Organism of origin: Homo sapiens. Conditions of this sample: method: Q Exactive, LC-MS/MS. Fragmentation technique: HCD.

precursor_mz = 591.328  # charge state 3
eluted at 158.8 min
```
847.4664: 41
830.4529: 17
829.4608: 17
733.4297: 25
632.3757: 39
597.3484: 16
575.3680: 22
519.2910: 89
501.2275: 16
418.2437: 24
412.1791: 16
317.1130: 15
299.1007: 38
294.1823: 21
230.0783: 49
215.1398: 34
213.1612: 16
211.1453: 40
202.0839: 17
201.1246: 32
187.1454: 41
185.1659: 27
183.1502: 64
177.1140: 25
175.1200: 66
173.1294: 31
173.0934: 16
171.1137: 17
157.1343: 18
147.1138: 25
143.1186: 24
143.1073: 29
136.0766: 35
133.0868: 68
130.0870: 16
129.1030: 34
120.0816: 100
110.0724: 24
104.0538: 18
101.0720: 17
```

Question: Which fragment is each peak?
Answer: y1 = 175.1200, a2 = 202.0839, b2 = 230.0783, b3-H2O = 299.1007, b3 = 317.1130, y4 = 418.2437, b5 = 501.2275, y5 = 519.2910, y6 = 632.3757, y7 = 733.4297, y16(2+) = 829.4608, y8 = 847.4664

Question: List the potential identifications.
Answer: NDSLAPITLNTITAATR (prob. 0.99)

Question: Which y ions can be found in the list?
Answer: y1, y4, y5, y6, y7, y8 and y16.

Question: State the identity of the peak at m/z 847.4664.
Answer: m/z 847.4664 is assigned as y8, that is, the last 8 residues (NTITAATR), charge 1+.

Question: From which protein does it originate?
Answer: Electron transfer flavoprotein subunit alpha, mitochondrial (ETFA, P13804), residues 30 to 46.

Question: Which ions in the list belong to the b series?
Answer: b2, b3 and b5.